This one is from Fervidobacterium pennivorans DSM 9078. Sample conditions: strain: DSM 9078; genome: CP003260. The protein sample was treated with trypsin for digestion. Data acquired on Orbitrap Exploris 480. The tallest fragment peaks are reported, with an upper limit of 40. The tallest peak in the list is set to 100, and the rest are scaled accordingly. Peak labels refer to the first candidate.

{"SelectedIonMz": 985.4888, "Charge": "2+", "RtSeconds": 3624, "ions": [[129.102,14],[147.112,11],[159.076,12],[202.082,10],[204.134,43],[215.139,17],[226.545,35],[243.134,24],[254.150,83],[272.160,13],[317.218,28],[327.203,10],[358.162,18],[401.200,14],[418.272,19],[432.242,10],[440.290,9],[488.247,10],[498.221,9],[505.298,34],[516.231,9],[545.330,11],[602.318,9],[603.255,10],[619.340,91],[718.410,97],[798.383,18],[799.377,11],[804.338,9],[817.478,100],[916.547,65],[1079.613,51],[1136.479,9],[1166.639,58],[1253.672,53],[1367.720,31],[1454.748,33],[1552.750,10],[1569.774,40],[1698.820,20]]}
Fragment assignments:
147.112: y1
204.134: y2
317.218: y3
505.298: y5
619.340: y6
718.410: y7
817.478: y8
916.547: y9
1079.613: y10
1166.639: y11
1253.672: y12
1367.720: y13
1454.748: y14
1569.774: y15
1698.820: y16
159.076: b2
272.160: b3
401.200: b4
516.231: b5
603.255: b6
804.338: b8
129.102: y1-H2O
602.318: y6-NH3
1552.750: y15-NH3
254.150: b3-H2O
498.221: b5-H2O
1136.479: b11-NH3
202.082: SN internal
215.139: TI internal
243.134: IE internal
358.162: IED internal
Top candidate: GTIEDSNSSYVVVNSTLGK (prob. 99%)
Chemical formula: C83H136N22O33
Bonds covered: 16 of 18
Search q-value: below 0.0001
Protein: PDZ domain-containing protein (Ferpe_0387, H9UAI4)
Taxon: Fervidobacterium pennivorans
Cleavage: one end was not made by the enzyme
Order taken from the database: G1-T2, S15-T16